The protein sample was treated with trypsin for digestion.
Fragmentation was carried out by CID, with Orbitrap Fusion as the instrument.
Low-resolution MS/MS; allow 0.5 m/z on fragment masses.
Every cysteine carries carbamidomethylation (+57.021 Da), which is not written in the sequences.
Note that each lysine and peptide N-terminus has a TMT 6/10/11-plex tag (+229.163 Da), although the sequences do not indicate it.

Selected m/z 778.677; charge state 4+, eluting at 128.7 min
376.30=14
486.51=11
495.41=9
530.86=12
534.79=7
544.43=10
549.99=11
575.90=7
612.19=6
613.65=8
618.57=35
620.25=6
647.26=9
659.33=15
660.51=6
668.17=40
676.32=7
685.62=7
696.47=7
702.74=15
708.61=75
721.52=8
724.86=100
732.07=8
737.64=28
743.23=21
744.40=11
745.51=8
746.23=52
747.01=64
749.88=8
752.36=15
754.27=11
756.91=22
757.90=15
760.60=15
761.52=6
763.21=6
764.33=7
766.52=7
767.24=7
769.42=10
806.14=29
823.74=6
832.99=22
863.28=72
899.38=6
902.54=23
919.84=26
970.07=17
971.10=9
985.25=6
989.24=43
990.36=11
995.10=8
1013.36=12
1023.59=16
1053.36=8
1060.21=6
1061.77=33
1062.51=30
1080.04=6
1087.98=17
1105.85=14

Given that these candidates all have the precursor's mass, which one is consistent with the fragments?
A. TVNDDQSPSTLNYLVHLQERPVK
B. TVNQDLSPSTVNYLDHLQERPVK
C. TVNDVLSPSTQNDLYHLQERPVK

Answer: A (TVNDDQSPSTLNYLVHLQERPVK).

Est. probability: 0.99
Assignments:
  376.30 y1+
  544.43 b3+
  549.99 y7++
  618.57 y8++
  647.26 y14+++
  659.33 b4+
  660.51 b4+ M+1
  668.17 y9++
  708.61 y16+++
  737.64 y17+++
  806.14 y11++
  832.99 b13++
  863.28 y12++
  902.54 b6+
  919.84 y13++
  970.07 y14++
  989.24 b7+
  990.36 b7+ M+1
  1061.77 y16++
  1105.85 y17++